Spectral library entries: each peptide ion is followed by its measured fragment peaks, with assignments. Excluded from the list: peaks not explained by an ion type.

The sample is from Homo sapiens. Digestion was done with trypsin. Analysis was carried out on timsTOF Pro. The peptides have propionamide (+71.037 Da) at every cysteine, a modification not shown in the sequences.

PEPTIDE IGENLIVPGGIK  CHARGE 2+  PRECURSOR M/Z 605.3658
228.135	3 int. NL
244.094	2 int. EN
301.115	4 int. GEN
311.172	3 int. VPGG
317.217	2 y3
341.221	2 int. NLI
357.176	4 int. ENL
386.205	7 a4
397.172	2 b4-NH3
414.200	21 b4
440.291	2 int. NLIV
471.295	100 y5
499.286	7 a5
509.271	2 b5-H2O
510.257	11 b5-NH3
527.284	19 b5
570.361	64 y6
596.360	3 p-H2O^2
612.371	4 a6
623.342	5 b6-NH3
640.368	6 b6
683.445	70 y7
722.416	4 b7-NH3
796.531	24 y8
910.574	25 y9
1039.607	7 y10
1079.615	7 y11-NH3
1096.632	20 y11
Probability correct: 99%

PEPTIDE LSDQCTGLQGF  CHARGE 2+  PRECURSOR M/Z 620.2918
351.160	15 y3
426.197	16 b4-H2O
444.212	27 b4
447.233	15 y4-NH3
461.178	15 int. QCTG
504.242	37 y5-NH3
605.303	37 y6-NH3
701.296	22 b6-H2O
719.300	17 b6
758.311	21 b7-H2O
776.321	100 b7
889.412	42 b8
906.417	55 y8-H2O
999.441	16 b9-H2O
1017.461	60 b9
Probability correct: 98%